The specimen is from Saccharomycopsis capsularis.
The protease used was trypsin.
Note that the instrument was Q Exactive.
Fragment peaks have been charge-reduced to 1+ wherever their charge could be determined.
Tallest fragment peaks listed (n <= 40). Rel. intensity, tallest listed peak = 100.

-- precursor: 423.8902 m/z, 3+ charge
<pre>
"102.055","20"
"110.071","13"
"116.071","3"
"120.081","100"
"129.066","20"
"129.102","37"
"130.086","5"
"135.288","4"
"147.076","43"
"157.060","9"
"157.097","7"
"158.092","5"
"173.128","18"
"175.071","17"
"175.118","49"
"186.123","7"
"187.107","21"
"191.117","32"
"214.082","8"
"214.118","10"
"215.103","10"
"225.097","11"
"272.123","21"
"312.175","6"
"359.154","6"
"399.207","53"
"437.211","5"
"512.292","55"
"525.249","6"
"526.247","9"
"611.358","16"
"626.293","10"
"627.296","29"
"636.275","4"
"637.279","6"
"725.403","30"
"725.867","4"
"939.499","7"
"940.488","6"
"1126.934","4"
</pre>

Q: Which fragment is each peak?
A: 175.118 = y1, 312.175 = y2, 399.207 = y3, 512.292 = y4, 611.358 = y5, 725.403 = y6, 939.499 = y8, 175.071 = b2, 158.092 = y1-NH3, 157.060 = b2-H2O, 214.082 = b3-H2O, 147.076 = a2, 129.102 = int. GV-CO, 157.097 = int. GV, 186.123 = int. VN-CO, 187.107 = int. VD-CO, 214.118 = int. VN, 215.103 = int. VD, 225.097 = int. SH, 272.123 = int. GVD, 359.154 = int. SGVD, 110.071 = immonium H

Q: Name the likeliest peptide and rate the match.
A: SSGVDVNVISHR
Estimated probability: 99%